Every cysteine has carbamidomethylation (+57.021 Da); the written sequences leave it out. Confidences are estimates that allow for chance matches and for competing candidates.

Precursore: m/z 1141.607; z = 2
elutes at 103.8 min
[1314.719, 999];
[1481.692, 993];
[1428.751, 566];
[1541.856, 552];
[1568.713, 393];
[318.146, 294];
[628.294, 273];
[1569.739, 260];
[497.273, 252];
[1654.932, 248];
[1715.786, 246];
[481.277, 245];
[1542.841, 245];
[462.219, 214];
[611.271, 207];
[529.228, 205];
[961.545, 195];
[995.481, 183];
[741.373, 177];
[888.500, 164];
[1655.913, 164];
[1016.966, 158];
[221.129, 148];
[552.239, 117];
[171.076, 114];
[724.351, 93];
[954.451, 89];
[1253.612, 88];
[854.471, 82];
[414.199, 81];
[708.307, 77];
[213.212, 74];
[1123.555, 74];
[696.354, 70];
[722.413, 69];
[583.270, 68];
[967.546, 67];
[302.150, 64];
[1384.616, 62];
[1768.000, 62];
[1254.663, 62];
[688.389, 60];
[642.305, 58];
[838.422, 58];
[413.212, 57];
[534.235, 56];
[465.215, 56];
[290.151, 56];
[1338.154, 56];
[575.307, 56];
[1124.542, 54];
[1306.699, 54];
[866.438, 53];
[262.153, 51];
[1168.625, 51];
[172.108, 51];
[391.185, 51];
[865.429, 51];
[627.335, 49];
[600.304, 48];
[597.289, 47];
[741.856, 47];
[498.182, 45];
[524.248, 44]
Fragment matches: y3+ +EN(+0.98)K = 391.185, y4+ +A = 462.219, y5+ +I = 575.307, y6+ +L = 688.389, y8+ +SL = 888.500, y12+ = 1314.719, y13+ +N = 1428.751, y14+ +L = 1541.856, y15+ +I = 1654.932, y16+ +L = 1768.000, b6+ = 628.294, b7+ +I = 741.373, b8+ +L = 854.471, b5-NH3+ = 498.182, b6-NH3+ = 611.271, b7-NH3+ = 724.351, a6+ = 600.304, int(ADNL) = 414.199, int(PDTLSL) = 627.335
Sequence: VDADNLILNPDTLSLLIAEN(+0.98)K
Match confidence: 99%
Also possible: -
Elemental formula: C100H168N24O36; Backbone bonds with an ion: 10 of 20; Protein's organism: Homo sapiens; Observed mass: 2281.199 Da; Order not fixed by the main ion series: V1-N5, P10-L13, S14-L15, E19-K21

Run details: In terms of species, the sample is from Homo sapiens. How were the ions fragmented? By HCD.